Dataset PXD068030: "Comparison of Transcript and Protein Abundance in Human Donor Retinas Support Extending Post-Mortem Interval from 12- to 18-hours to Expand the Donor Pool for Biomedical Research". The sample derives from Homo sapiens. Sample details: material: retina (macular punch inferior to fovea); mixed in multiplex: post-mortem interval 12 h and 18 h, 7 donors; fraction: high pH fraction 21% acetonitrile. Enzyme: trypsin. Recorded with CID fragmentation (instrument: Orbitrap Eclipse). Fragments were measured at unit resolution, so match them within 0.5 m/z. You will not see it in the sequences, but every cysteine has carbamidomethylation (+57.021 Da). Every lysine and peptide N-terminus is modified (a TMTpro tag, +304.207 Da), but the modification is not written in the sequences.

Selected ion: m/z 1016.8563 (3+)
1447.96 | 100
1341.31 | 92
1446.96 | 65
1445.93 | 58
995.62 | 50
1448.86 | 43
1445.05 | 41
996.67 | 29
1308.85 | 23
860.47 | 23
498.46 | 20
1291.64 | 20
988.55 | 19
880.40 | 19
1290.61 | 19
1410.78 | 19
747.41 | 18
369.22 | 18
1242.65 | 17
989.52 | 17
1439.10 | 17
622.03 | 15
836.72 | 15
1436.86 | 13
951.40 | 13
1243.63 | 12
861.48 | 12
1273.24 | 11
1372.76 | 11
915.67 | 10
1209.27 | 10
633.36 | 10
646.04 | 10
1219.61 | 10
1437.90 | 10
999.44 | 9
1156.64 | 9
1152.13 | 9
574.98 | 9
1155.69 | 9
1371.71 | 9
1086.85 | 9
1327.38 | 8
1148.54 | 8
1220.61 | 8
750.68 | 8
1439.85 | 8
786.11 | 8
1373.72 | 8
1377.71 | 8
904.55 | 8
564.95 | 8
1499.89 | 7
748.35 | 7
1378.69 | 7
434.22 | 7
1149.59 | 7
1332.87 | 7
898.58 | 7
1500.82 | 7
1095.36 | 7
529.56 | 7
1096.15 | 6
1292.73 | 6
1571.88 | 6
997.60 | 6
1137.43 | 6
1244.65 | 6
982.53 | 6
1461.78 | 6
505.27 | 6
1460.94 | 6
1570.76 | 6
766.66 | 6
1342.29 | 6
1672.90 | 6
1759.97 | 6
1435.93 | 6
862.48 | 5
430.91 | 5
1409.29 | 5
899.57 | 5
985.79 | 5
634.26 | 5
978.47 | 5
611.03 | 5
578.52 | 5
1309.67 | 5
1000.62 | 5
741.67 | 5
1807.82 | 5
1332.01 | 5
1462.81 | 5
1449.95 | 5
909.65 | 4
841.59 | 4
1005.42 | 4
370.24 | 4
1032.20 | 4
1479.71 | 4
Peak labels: y3 (369.22); y5 (898.58); y6 (995.62); y6(2+) (498.46); y7 (1155.69); y7(2+) (578.52); y8 (1242.65); y8(2+) (622.03); y9 (1371.71); y10 (1499.89); y11 (1570.76); y11(2+) (786.11); y12(2+) (836.72); y13(2+) (880.40); y14(2+) (915.67); y15(2+) (951.40); b1 (434.22); b2 (505.27); b3 (633.36); b4 (747.41); b5 (860.47); b6 (988.55); b7 (1148.54); b7(2+) (574.98); b8 (1219.61); b9 (1290.61); b9(2+) (646.04); b10 (1377.71); y3 13C (370.24); b3 13C (634.26); b4 13C (748.35); b5 13C (861.48); y5 13C (899.57); y6 13C (996.67); b7 13C (1149.59); b8 13C (1220.61); y8 13C (1243.63); b10 13C (1378.69); y10 13C (1500.82); y11 13C (1571.88)
Peptide call: EAQNLQCAASTAQESCPPKPPR, very strong, 99%
Theoretical neutral mass: 3047.5414 Da
Bond coverage: 18 of 21
Protein: C2 domain-containing protein 2 (C2CD2, Q9Y426)
Protein positions: 238-259
Species: Homo sapiens
Measured neutral mass: 3047.547 Da
Order not fixed by the main ion series: P18-K19, P20-R22